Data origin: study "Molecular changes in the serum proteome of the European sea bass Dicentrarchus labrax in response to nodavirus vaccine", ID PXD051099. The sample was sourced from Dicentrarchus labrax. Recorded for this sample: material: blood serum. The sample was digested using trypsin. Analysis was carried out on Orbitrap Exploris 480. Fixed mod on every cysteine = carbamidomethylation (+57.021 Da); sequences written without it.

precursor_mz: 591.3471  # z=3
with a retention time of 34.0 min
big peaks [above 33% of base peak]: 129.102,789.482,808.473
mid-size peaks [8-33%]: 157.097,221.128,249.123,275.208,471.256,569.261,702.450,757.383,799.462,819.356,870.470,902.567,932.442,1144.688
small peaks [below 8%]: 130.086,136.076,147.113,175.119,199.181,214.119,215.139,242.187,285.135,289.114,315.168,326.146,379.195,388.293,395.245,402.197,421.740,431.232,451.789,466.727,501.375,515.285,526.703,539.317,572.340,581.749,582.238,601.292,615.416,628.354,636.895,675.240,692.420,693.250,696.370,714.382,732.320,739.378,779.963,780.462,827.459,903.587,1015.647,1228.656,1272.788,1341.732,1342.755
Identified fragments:
147.113	y1+
275.208	y2+
388.293	y3+
501.375	y4+
615.416	y5+
702.450	y6+
789.482	y7+
395.245	y7++
902.567	y8+
451.789	y8++
1015.647	y9+
1144.688	y10+
1272.788	y11+
636.895	y11++
779.963	y14++
808.473	y15++
539.317	y15+++
572.340	y16+++
157.097	b2+
214.119	b3+
757.383	b8+
379.195	b8++
870.470	b9+
130.086	y1-NH3+
692.420	y12-NH3++
799.462	y15-H2O++
739.378	b8-H2O+
129.102	a2+
242.187	internal-LK
289.114	internal-SSN
315.168	internal-SNI
402.197	internal-ISSN
780.462	y14++ isotope
Candidate: GVGGTQKEIISSNILKK (secure, 99%)
PTMs: none
Error: -0.5 ppm
Share of listed intensity explained: 67%
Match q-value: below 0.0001
Protein match: Complement C3 (LOC127354389, A0A8C4HN87)
Measured neutral mass: 1771.019 Da
Residues whose order the peaks leave open: G4-Q6